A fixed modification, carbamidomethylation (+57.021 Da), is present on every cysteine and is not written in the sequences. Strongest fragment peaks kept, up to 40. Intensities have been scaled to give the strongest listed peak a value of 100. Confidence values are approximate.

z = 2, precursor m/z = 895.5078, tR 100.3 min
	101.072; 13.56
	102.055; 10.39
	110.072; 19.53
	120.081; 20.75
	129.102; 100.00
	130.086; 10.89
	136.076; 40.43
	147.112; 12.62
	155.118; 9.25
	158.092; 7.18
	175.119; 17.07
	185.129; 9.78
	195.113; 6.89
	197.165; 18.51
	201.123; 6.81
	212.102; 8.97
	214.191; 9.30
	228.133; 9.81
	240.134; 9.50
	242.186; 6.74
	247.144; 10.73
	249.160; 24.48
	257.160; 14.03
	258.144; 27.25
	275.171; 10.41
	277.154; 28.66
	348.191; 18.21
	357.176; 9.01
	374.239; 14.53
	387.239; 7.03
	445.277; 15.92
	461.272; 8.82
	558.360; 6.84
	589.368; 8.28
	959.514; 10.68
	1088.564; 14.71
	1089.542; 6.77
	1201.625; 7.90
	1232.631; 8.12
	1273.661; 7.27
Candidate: KIYLAIESANELAVQK
Estimated probability: 99%
Monoisotopic mass: 1788.9985 Da | Intensity explained: 61% | Bonds covered: 9 of 15 | Source protein: Probable ATP-dependent RNA helicase DDX46 (DDX46, Q7L014) | Location: 985-1000 | Organism: Homo sapiens | Residues whose order the peaks leave open: K1-I2, Y3-A5, S8-E11
What each peak is: 147.11 is y1, 275.17 is y2, 374.24 is y3, 445.28 is y4, 558.36 is y5, 959.51 is y9, 1088.56 is y10, 242.19 is b2, 589.37 is b5, 129.10 is y1-H2O, 130.09 is y1-NH3, 257.16 is y2-H2O, 258.14 is y2-NH3, 387.24 is b3-H2O, 214.19 is a2, 348.19 is internal YLA, 357.18 is internal NEL, 461.27 is internal IYLA, 101.07 is imm Q, 102.06 is imm E, 136.08 is imm Y

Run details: Biological source: Homo sapiens. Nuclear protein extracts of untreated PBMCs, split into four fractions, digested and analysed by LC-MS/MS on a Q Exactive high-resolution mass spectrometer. Sample conditions: material: peripheral blood mononuclear cells; treatment: untreated control; extract: nuclear proteins; method: Q Exactive LC-MS/MS. The proteins underwent trypsin digestion. Method used for fragmentation: HCD.